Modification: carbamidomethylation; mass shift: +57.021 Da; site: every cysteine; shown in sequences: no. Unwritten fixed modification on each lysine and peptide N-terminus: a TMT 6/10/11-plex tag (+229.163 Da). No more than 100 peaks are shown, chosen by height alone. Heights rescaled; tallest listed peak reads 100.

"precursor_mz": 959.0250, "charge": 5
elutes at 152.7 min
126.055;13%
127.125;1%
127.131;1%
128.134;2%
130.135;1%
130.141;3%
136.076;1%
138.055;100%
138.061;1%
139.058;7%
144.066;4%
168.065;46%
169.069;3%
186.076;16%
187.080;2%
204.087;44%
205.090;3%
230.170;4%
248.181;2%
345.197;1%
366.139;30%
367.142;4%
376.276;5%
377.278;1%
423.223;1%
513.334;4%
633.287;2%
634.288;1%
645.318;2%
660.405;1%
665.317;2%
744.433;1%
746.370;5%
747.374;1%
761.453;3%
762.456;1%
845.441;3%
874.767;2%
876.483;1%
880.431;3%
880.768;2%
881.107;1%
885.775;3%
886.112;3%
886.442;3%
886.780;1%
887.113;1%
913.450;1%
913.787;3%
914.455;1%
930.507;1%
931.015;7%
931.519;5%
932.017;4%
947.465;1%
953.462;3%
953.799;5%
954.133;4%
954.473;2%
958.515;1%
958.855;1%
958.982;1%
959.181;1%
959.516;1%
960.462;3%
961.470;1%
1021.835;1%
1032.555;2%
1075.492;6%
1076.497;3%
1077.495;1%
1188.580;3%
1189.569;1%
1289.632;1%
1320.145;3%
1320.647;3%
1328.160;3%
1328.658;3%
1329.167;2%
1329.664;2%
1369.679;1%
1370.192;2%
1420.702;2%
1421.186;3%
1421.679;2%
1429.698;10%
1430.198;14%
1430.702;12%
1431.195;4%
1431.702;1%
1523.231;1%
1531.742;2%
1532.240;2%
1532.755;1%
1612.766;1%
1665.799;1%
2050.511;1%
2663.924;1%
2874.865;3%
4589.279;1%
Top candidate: DQCIVDDITYNVNDTFHK with an N-glycan of about 2134 Da, composition not settled, taking the precursor as the M+2 isotope peak [0.90]
Precursor neutral mass: 4790.089 Da
Annotated peaks: 127.125 -> reporter ion, 127.131 -> reporter ion, 128.134 -> reporter ion, 130.135 -> reporter ion, 130.141 -> reporter ion, 138.055 -> HexNAc fragment oxonium, 139.058 -> HexNAc fragment oxonium isotope, 144.066 -> HexNAc fragment oxonium, 168.065 -> HexNAc-2H2O oxonium, 169.069 -> HexNAc-2H2O oxonium isotope, 186.076 -> HexNAc-H2O oxonium, 187.080 -> HexNAc-H2O oxonium isotope, 204.087 -> HexNAc oxonium, 205.090 -> HexNAc oxonium isotope, 230.170 -> intact tag, 366.139 -> HexHexNAc oxonium, 367.142 -> HexHexNAc oxonium isotope, 376.276 -> y1, 377.278 -> y1 isotope, 513.334 -> y2, 633.287 -> b3, 634.288 -> b3 isotope, 746.370 -> b4, 747.374 -> b4 isotope, 761.453 -> y4, 762.456 -> y4 isotope, 845.441 -> b5, 885.775 -> Y0+++, 886.112 -> Y0+++ isotope, 886.442 -> Y0+++ 2nd isotope, 886.780 -> Y0+++ 3rd isotope, 953.462 -> Y1+++, 953.799 -> Y1+++ isotope, 954.133 -> Y1+++ 2nd isotope, 954.473 -> Y1+++ 3rd isotope, 1075.492 -> b7, 1076.497 -> b7 isotope, 1077.495 -> b7 2nd isotope, 1188.580 -> b8, 1328.160 -> Y0++, 1328.658 -> Y0++ isotope, 1329.167 -> Y0++ 2nd isotope, 1329.664 -> Y0++ 3rd isotope, 1429.698 -> Y1++, 1430.198 -> Y1++ isotope, 1430.702 -> Y1++ 2nd isotope, 1431.195 -> Y1++ 3rd isotope

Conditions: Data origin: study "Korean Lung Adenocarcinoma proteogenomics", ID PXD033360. Derived from Homo sapiens. The sample: material: lung tissue; clinical group: never-smoker lung adenocarcinoma without EGFR or ALK alteration; extract: tryptic peptides, high-pH reversed-phase fraction, global proteome; fraction: 22. The enzyme used for digestion was trypsin. Fragmentation by HCD; spectra measured on Q Exactive.